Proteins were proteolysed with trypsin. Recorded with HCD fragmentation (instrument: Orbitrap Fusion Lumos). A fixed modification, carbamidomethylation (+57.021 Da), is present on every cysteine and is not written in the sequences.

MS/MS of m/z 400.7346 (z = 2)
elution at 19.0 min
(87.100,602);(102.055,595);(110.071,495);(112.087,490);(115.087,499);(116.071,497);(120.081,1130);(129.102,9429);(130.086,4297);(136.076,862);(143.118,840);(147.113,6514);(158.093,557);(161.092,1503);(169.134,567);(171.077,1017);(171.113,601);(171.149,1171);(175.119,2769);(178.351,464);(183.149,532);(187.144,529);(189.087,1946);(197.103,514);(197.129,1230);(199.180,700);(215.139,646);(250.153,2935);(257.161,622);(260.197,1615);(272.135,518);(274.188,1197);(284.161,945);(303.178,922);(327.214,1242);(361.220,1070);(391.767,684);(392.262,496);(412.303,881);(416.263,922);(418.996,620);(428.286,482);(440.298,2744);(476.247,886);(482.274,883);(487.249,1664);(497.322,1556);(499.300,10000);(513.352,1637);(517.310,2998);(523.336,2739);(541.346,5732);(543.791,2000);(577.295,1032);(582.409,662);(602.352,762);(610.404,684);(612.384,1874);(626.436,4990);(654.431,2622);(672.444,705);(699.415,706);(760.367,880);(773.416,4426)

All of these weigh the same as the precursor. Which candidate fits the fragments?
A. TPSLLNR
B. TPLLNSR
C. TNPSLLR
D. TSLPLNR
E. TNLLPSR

Answer: D
Matched ions (b and y): 3 for A, 3 for B, 2 for C, 6 for D and 2 for E.

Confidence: 95%
Fragment matches:
112.087	immonium R-NH3
158.093	y1-NH3
161.092	a2
171.077	b2-H2O
175.119	y1
189.087	b2
250.153	y4++
272.135	y2-NH3
284.161	b3-H2O
482.274	y4-NH3
499.300	y4
612.384	y5
699.415	y6
Probable second peptide in the scan: LGMKPVTDVSR [z=3] - b2 171.113, y3 361.220, y4 476.247, y5 577.295, y7 773.416